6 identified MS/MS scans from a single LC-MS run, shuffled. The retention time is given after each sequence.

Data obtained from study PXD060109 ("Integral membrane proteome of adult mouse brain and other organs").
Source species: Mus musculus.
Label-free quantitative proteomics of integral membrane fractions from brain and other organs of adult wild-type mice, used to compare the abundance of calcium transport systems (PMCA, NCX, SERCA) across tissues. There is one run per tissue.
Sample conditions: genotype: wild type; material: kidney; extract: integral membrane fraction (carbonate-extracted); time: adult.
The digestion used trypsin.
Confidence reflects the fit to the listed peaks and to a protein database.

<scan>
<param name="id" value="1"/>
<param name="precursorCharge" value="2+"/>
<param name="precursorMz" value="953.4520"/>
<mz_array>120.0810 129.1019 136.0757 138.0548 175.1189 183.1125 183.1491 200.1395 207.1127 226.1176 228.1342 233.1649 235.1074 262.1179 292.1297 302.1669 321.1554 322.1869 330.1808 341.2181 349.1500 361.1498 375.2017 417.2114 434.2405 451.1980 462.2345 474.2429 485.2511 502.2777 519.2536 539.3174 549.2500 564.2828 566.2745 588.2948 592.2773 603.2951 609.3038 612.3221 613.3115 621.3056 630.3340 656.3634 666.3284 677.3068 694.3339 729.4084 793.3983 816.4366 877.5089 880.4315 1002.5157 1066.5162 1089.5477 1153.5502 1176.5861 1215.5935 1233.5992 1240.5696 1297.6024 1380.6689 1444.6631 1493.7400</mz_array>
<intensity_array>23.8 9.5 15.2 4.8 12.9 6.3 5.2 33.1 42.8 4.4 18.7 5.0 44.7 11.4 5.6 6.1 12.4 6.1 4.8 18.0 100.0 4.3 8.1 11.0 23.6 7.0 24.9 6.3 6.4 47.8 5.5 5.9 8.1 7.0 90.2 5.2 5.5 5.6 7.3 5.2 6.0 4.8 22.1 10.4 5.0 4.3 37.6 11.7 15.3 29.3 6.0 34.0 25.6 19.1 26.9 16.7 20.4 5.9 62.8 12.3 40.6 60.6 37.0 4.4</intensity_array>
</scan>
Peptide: SFNIFGSSWSVQPM[Oxidation]FR (99%)
Ion assignments: 120.0810 (imm F), 175.1189 (y1), 200.1395 (internal NI-CO), 207.1127 (a2), 226.1176 (internal QP), 228.1342 (internal NI), 235.1074 (b2), 262.1179 (internal FN), 292.1297 (internal FGS), 321.1554 (a3), 322.1869 (y2), 349.1500 (b3), 361.1498 (internal SSW), 375.2017 (internal FNI), 434.2405 (a4), 462.2345 (b4), 502.2777 (y4-CH4SO), 549.2500 (y4-NH3), 566.2745 (y4), 592.2773 (b5-NH3), 609.3038 (b5), 630.3340 (y5-CH4SO), 666.3284 (b6), 677.3068 (y5-NH3), 694.3339 (y5), 729.4084 (y6-CH4SO), 793.3983 (y6), 816.4366 (y7-CH4SO), 880.4315 (y7), 1002.5157 (y8-CH4SO), 1066.5162 (y8), 1089.5477 (y9-CH4SO), 1153.5502 (y9), 1176.5861 (y10-CH4SO), 1233.5992 (y11-CH4SO), 1240.5696 (y10), 1297.6024 (y11), 1380.6689 (y12-CH4SO), 1444.6631 (y12)
tR = 133.8 min

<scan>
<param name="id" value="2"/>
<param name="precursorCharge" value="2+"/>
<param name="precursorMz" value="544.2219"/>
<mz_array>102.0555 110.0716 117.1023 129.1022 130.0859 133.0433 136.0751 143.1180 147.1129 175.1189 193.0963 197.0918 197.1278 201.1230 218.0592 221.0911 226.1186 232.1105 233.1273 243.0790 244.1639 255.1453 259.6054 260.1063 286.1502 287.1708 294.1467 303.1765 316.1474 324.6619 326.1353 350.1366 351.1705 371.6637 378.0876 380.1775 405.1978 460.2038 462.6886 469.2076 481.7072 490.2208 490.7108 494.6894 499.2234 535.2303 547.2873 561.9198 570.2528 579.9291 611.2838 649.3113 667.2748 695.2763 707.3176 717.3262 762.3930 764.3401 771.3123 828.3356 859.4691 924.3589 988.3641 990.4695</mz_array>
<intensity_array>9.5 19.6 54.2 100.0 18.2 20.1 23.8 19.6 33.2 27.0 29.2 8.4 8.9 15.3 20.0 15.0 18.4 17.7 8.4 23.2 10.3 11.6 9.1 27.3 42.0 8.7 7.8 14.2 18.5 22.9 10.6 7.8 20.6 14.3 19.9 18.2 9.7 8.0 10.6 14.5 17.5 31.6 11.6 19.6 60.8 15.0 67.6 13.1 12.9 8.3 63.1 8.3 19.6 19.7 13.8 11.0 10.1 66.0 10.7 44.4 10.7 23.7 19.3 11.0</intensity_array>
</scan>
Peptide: VC[Carbamidomethyl]GC[Carbamidomethyl]PYGM[Oxidation]K (99%)
Ion assignments: 129.1022 (y1-H2O), 130.0859 (y1-NH3), 133.0433 (imm C(cam)), 136.0751 (imm Y), 147.1129 (y1), 232.1105 (a2), 260.1063 (b2), 287.1708 (y3-CH4SO), 294.1467 (y2), 351.1705 (y3), 378.0876 (internal C[Carbamidomethyl]GC[Carbamidomethyl]), 462.6886 (y8-CH4SO(2+)), 494.6894 (y8(2+)), 547.2873 (y5-CH4SO), 611.2838 (y5), 707.3176 (y6-CH4SO), 764.3401 (y7-CH4SO), 771.3123 (y6), 828.3356 (y7), 988.3641 (y8)
tR = 31.3 min

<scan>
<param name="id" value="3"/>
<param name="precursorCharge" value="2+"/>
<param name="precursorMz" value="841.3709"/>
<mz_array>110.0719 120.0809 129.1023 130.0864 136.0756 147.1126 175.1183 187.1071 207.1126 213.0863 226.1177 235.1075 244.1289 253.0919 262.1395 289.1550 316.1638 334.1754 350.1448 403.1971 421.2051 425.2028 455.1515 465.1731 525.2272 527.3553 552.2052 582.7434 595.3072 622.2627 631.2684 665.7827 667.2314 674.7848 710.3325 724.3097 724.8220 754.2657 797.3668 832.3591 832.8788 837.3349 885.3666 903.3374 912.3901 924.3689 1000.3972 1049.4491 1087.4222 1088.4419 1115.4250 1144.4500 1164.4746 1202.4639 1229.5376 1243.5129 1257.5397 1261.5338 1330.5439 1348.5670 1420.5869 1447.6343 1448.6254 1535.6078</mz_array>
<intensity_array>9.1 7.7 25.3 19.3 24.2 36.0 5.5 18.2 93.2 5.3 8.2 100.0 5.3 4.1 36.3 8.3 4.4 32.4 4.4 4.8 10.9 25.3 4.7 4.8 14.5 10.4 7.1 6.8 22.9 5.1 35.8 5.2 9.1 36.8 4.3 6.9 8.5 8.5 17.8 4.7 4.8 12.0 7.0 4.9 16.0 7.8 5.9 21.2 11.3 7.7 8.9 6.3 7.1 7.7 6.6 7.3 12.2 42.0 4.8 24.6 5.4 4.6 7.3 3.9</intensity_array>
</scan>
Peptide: SFVSPDHDSDGLYDK (99%)
Ion assignments: 110.0719 (imm H), 120.0809 (imm F), 129.1023 (y1-H2O), 130.0864 (y1-NH3), 136.0756 (imm Y), 147.1126 (y1), 187.1071 (internal VS), 207.1126 (a2), 213.0863 (internal PD), 235.1075 (b2), 244.1289 (y2-H2O), 253.0919 (internal DH), 262.1395 (y2), 316.1638 (b3-H2O), 334.1754 (b3), 350.1448 (internal PDH), 403.1971 (b4-H2O), 421.2051 (b4), 425.2028 (y3), 455.1515 (internal DHDS), 465.1731 (internal PDHD), 525.2272 (y9(2+)), 552.2052 (internal PDHDS), 582.7434 (y10(2+)), 595.3072 (y5), 622.2627 (y11-H2O(2+)), 631.2684 (y11(2+)), 665.7827 (y12-H2O(2+)), 667.2314 (internal PDHDSD), 674.7848 (y12(2+)), 710.3325 (y6), 724.3097 (y13(2+)), 797.3668 (y7), 832.3591 (precursor-H2O(2+)), 885.3666 (b8), 912.3901 (y8), 1049.4491 (y9), 1087.4222 (b10), 1144.4500 (b11), 1164.4746 (y10), 1229.5376 (a12), 1243.5129 (y11-H2O), 1257.5397 (b12), 1261.5338 (y11), 1330.5439 (y12-H2O), 1348.5670 (y12), 1420.5869 (b13), 1447.6343 (y13), 1448.6254 (y13+i), 1535.6078 (b14)
tR = 67.5 min

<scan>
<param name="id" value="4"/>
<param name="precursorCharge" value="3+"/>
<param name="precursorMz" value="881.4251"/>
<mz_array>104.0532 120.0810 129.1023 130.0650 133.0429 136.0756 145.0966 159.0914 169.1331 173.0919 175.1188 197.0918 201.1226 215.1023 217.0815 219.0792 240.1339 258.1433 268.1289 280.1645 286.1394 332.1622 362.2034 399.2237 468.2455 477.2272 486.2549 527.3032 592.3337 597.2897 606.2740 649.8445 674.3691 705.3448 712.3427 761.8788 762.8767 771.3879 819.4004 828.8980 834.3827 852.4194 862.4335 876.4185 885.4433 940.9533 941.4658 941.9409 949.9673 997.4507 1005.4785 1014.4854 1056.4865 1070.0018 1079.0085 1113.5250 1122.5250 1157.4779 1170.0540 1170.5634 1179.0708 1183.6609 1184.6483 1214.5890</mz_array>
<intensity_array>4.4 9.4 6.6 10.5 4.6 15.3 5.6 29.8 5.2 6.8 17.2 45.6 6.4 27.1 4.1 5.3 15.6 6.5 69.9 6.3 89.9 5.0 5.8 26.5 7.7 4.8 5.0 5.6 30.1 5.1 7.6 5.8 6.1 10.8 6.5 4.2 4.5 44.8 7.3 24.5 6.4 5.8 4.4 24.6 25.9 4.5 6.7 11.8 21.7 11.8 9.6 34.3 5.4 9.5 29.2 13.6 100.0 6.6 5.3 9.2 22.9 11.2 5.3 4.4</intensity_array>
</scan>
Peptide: [Acetyl]-ATALSEEELDNEDYYSLLNVRR (99%)
Ion assignments: 136.0756 (imm Y), 145.0966 (internal TA-CO), 173.0919 (internal TA), 175.1188 (y1), 197.0918 (b2-H2O), 201.1226 (internal LS), 215.1023 (b2), 217.0815 (internal SE), 258.1433 (a3), 268.1289 (b3-H2O), 286.1394 (b3), 399.2237 (b4), 468.2455 (b5-H2O), 486.2549 (b5), 527.3032 (y4-NH3), 592.3337 (y9(2+)), 597.2897 (b6-H2O), 649.8445 (y10(2+)), 762.8767 (y12-NH3(2+)), 771.3879 (y12(2+)), 828.8980 (y13(2+)), 885.4433 (y14(2+)), 940.9533 (y15-H2O(2+)), 949.9673 (y15(2+)), 1005.4785 (y16-H2O(2+)), 1014.4854 (y16(2+)), 1070.0018 (y17-H2O(2+)), 1079.0085 (y17(2+)), 1113.5250 (y18-H2O(2+)), 1122.5250 (y18(2+)), 1170.0540 (y19-H2O(2+)), 1170.5634 (y19-H2O(2+)+i), 1179.0708 (y19(2+)), 1183.6609 (y9), 1214.5890 (y20(2+))
Another precursor seems to contribute: SMLLNYQHHWIVDNMPVTWC[Carbamidomethyl]YEVEDSQK, 4+, precursor 881.40. Ions: 219.0792 (b2), 332.1622 (b3), 362.2034 (y3), 477.2272 (y4), 606.2740 (y5), 705.3448 (y6), 834.3827 (y7), 997.4507 (y8), 1157.4779 (y9)
tR = 128.7 min

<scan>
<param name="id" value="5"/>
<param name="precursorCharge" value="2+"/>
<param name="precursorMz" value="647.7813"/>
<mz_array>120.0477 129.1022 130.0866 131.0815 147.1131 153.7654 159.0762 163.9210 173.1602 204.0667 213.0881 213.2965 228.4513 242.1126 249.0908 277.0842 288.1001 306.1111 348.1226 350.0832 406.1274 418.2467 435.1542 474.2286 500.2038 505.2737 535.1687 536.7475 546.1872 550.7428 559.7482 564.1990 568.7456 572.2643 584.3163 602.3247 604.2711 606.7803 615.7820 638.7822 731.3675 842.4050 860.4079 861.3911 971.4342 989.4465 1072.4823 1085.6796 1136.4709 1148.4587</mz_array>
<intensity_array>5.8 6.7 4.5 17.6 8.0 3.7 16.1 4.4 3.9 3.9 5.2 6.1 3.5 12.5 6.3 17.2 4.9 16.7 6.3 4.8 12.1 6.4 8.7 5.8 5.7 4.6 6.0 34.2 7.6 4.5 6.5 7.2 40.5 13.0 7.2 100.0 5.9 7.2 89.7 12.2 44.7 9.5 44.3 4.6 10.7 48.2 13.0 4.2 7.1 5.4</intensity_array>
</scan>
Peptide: SAM[Oxidation]EEEPSRDK (99%)
Ion assignments: 129.1022 (y1-H2O), 130.0866 (y1-NH3), 131.0815 (a2), 147.1131 (y1), 159.0762 (b2), 242.1126 (b3-CH4SO), 249.0908 (internal M[Oxidation]E-CO), 277.0842 (internal M[Oxidation]E), 288.1001 (b3-H2O), 306.1111 (b3), 348.1226 (internal AM[Oxidation]E), 406.1274 (internal M[Oxidation]EE), 418.2467 (y3), 435.1542 (b4), 505.2737 (y4), 535.1687 (internal M[Oxidation]EEE), 536.7475 (y9-CH4SO(2+)), 546.1872 (b5-H2O), 559.7482 (y9-H2O(2+)), 564.1990 (b5), 568.7456 (y9(2+)), 572.2643 (y10-CH4SO(2+)), 584.3163 (y5-H2O), 602.3247 (y5), 604.2711 (y10(2+)), 615.7820 (precursor-CH4SO(2+)), 638.7822 (precursor-H2O(2+)), 731.3675 (y6), 842.4050 (y7-H2O), 860.4079 (y7), 971.4342 (y8-H2O), 989.4465 (y8), 1072.4823 (y9-CH4SO), 1136.4709 (y9), 1148.4587 (b10)
tR = 15.7 min

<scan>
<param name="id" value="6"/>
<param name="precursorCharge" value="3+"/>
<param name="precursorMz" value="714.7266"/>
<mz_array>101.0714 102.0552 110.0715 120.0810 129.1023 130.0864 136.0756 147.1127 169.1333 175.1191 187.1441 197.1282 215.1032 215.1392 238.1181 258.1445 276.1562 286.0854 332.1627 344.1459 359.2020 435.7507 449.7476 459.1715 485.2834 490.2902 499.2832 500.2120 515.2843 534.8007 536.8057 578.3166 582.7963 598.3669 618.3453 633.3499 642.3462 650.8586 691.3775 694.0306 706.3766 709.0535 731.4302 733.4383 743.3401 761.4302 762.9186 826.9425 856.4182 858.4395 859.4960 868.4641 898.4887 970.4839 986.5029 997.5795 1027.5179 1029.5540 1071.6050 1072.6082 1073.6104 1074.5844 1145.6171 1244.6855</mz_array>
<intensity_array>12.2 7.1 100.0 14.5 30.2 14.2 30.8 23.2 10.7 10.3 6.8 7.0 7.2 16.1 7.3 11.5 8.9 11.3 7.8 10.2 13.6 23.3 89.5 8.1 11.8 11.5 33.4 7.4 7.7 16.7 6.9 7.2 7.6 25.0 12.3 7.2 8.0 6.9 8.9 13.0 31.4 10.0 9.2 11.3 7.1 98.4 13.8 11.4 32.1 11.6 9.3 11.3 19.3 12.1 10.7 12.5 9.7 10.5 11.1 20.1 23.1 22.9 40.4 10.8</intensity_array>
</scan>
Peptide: RQSLIYHVASQQIQTLEK (99%)
Ion assignments: 101.0714 (imm Q), 102.0552 (imm E), 110.0715 (imm H), 129.1023 (y1-H2O), 130.0864 (y1-NH3), 136.0756 (imm Y), 147.1127 (y1), 187.1441 (internal TL-CO), 197.1282 (internal TL-H2O), 215.1392 (internal TL), 258.1445 (y2-H2O), 276.1562 (y2), 449.7476 (b7(2+)), 485.2834 (b4), 490.2902 (y4), 499.2832 (b8(2+)), 534.8007 (b9(2+)), 578.3166 (b10(2+)), 598.3669 (b5), 618.3453 (y5), 642.3462 (b11(2+)), 691.3775 (y12(2+)), 706.3766 (b12(2+)), 709.0535 (precursor-NH3(3+)), 731.4302 (y6), 733.4383 (a6), 761.4302 (b6), 762.9186 (b13(2+)), 826.9425 (b14(2+)), 859.4960 (y7), 868.4641 (b15-H2O(2+)), 898.4887 (b7), 1074.5844 (y9), 1145.6171 (y10), 1244.6855 (y11)
tR = 89.0 min